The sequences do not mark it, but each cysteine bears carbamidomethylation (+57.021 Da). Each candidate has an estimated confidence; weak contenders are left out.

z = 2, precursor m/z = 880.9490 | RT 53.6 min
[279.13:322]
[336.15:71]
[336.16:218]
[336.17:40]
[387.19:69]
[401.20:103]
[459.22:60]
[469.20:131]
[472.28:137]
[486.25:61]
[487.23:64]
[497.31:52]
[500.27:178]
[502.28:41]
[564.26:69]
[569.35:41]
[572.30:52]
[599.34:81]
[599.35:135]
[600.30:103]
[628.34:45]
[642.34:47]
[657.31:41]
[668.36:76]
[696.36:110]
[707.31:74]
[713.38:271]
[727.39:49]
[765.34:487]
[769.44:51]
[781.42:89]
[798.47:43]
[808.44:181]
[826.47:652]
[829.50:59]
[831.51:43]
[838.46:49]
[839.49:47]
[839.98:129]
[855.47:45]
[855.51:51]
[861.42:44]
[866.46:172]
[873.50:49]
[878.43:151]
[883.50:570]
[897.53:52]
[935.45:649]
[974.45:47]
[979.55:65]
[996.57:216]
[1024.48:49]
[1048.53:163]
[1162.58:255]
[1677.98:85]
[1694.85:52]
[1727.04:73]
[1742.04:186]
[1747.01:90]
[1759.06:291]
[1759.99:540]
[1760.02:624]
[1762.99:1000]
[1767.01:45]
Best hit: AITDVVNIGIGGSDLGPY
Confidence: 0.99
PTMs: none | Theoretical neutral mass: 1759.8992 Da | Precursor mass error: -9.0 ppm | Matched intensity: 43% | Bond coverage: 10 of 17 | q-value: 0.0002 | From protein: Glucose-6-phosphate isomerase (pgi, P0A6T2) | Residues: 146-163
Annotation: 279.13 [y2]; 336.16 [y3]; 564.26 [y5]; 765.34 [y8]; 878.43 [y9]; 935.45 [y10]; 1048.53 [y11]; 1162.58 [y12]; 401.20 [b4]; 500.27 [b5]; 599.34 [b6]; 713.38 [b7]; 826.47 [b8]; 996.57 [b10]; 696.36 [b7-NH3]; 866.46 [b9-NH3]; 979.55 [b10-NH3]; 472.28 [a5]; 798.47 [a8]

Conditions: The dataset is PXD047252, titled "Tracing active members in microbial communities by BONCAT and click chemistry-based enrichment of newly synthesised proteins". Species in the dataset: Saccharomyces cerevisiae and Escherichia coli str. K-12 substr. W3110. The sample: extract: newly synthesised protein eluate (amino acid-blocked streptavidin beads). The digesting enzyme was trypsin. Instrument used: Bruker Daltonics timsTOF series.